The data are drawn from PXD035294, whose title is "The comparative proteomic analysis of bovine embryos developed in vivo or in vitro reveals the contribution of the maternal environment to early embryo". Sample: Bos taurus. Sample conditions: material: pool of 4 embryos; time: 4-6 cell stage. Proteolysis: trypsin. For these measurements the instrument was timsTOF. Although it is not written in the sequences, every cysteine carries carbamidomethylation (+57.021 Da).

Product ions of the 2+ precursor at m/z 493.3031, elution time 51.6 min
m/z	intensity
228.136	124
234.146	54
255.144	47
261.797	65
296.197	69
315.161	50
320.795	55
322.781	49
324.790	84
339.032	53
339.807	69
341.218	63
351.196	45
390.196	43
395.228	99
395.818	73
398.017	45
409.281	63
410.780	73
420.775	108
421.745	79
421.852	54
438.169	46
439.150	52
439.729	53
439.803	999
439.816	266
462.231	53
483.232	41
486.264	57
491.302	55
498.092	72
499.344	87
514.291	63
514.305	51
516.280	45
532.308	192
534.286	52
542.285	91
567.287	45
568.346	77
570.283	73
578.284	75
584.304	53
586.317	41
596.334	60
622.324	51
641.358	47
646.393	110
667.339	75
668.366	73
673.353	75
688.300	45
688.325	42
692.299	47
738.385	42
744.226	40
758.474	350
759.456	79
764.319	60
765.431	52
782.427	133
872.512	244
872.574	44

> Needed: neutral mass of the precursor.
Taking the proton mass 1.00728 off the m/z and then multiplying by 2 gives 984.592 Da.

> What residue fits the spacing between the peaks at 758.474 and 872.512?
The distance between the peaks is 114.038, which fits the residue mass of asparagine (N), 114.043.

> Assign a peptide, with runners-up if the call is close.
LNLLQVASK - secure

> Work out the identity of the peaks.
234.15 -> y2, 532.31 -> y5, 758.47 -> y7, 872.51 -> y8, 228.14 -> b2, 341.22 -> b3, 514.31 -> y5-H2O